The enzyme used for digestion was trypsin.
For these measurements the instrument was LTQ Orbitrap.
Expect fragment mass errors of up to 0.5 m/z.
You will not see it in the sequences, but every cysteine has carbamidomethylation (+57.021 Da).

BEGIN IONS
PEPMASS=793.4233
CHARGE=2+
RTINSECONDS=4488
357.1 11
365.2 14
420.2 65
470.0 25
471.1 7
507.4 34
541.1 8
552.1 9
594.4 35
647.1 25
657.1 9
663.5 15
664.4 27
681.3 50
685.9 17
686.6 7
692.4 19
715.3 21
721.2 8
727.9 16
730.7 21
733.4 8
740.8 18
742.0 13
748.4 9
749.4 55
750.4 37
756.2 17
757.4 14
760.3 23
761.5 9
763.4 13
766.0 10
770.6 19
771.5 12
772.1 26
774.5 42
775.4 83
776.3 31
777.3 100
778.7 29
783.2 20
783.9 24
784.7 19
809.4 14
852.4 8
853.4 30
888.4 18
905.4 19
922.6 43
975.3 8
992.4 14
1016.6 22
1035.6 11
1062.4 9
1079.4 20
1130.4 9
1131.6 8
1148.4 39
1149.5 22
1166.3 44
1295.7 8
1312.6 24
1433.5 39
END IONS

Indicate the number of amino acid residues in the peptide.
It contains 14 residues.

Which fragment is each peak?
420.2 is y4, 507.4 is y5, 594.4 is y6, 681.3 is y7, 809.4 is y8, 922.6 is y9, 1035.6 is y10, 1312.6 is y12, 657.1 is y12 2+, 777.3 is b6, 905.4 is b7, 992.4 is b8, 1079.4 is b9, 1166.3 is b10, 1433.5 is b13, 1295.7 is y12-NH3, 647.1 is b5-NH3, 760.3 is b6-NH3, 888.4 is b7-NH3, 975.3 is b8-NH3, 1062.4 is b9-NH3, 1148.4 is b10-H2O, 749.4 is a6, 664.4 is b5 or y7-NH3

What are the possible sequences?
CIYNLLQSSSPAVK[+6.0201]
Est. probability: 0.99
Could also be: -

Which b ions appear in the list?
b6, b7, b8, b9, b10 and b13.

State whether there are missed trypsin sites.
Missed sites: 0.